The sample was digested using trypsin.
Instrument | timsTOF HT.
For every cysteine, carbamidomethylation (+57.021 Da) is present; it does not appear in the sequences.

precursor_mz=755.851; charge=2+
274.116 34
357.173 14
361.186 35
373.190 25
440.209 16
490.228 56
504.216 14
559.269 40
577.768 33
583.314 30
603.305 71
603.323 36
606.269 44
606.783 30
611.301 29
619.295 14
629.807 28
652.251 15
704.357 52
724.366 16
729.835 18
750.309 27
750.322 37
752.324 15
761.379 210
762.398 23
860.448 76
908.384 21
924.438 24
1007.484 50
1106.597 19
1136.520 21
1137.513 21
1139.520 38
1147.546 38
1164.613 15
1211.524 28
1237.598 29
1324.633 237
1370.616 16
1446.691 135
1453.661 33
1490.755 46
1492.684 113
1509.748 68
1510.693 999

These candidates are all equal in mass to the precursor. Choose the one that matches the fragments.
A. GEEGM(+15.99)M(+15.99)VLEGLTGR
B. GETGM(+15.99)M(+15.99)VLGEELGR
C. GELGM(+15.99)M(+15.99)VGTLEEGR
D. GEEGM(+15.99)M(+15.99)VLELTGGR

Answer: C
Matched b and y ions stand at 2 for A, 4 for B, 16 for C and 2 for D.

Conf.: very high, 99%
Peaks accounted for: b4 at 357.173 | y3 at 361.186 | y4 at 490.228 | b5 at 504.216 | y10(2+) at 577.768 | y5 at 603.305 | y11(2+) at 606.269 | y6 at 704.357 | b7 at 750.322 | y7 at 761.379 | y8 at 860.448 | b9 at 908.384 | y9 at 1007.484 | y10-H2O at 1136.520 | y10-NH3 at 1137.513 | y11-CH4SO at 1147.546 | y11 at 1211.524 | y12 at 1324.633 | y13 at 1453.661 | parent at 1510.693